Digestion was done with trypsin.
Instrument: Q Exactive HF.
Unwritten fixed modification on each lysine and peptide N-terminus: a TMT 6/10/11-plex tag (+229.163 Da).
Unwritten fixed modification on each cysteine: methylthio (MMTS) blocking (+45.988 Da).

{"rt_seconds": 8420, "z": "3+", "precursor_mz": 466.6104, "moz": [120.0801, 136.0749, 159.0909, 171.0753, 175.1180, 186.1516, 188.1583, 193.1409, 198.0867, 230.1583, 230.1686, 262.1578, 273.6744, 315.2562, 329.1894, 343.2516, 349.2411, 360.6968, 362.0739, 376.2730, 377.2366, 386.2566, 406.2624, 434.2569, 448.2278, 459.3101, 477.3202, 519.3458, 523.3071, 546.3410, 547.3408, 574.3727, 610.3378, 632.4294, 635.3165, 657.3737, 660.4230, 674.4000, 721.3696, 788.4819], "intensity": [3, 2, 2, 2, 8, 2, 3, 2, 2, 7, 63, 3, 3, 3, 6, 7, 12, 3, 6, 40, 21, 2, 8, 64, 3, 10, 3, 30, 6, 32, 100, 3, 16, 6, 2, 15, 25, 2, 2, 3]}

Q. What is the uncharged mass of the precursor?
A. With 1.00728 as the proton mass, (m/z − 1.00728) × 3 = 1396.809 Da.

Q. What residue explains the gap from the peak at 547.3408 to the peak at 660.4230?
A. With a residue mass of 113.0841, leucine or isoleucine (L/I) matches the gap of 113.0822.

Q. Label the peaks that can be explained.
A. 376.27 -> y1 +K, 523.31 -> y2 +M[+15.9949], 262.16 -> y2^2+, 610.34 -> y3 +S, 377.24 -> b1 +F, 434.26 -> b2 +G, 547.34 -> b3 +L, 660.42 -> b4 +I, 788.48 -> b5 +Q, 459.31 -> y2-CH4SO, 230.16 -> y2-CH4SO^2+, 546.34 -> y3-CH4SO, 674.40 -> y4-CH4SO, 721.37 -> y4-NH3, 360.70 -> y4-H2O^2+, 349.24 -> a1, 406.26 -> a2, 519.35 -> a3, 632.43 -> a4, 120.08 -> imm F, 230.17 -> cleaved tag

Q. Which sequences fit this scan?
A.
1) FGLIQSM[+15.9949]K (0.99)

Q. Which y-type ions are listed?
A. y1, y2 and y3.

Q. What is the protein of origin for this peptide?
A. IST1 homolog (Ist1, Q9CX00, Mus musculus), residues 83 to 90; the same sequence is also encoded elsewhere (other genes: 2).

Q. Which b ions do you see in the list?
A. b1, b2, b3, b4 and b5.